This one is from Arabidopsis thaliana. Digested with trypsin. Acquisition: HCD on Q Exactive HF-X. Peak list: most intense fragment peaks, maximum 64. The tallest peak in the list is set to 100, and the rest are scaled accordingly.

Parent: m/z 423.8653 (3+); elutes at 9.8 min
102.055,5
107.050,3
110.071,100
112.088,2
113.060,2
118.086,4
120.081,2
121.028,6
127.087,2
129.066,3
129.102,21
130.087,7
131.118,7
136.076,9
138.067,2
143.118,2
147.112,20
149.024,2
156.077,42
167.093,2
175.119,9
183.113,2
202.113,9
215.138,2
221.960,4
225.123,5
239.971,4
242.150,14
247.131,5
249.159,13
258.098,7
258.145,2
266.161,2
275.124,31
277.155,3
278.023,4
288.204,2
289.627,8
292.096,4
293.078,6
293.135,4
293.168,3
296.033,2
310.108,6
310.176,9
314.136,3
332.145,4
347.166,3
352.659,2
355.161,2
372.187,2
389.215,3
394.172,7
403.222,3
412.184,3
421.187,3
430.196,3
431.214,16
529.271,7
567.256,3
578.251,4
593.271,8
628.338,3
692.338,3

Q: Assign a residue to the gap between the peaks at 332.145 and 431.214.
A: Taking the difference yields 99.069, in agreement with valine (V), residue mass 99.068.

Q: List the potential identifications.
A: HHGVM[+15.9949]VGM[+15.9949]NQK 0.99

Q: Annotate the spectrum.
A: 110.071 is imm. H, 275.124 is b2, 129.102 is y1-H2O, 147.112 is y1, 431.214 is b4, 289.627 is b5++, 593.271 is y5, 529.271 is y5-CH4SO, 130.087 is y1-NH3, 247.131 is a2, 332.145 is b3, 578.251 is b5, 628.338 is y6-CH4SO, 314.136 is b3-H2O, 403.222 is a4, 389.215 is y3, 692.338 is y6, 258.145 is y2-NH3, 138.067 is b2++, 372.187 is y3-NH3

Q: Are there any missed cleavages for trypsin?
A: None present.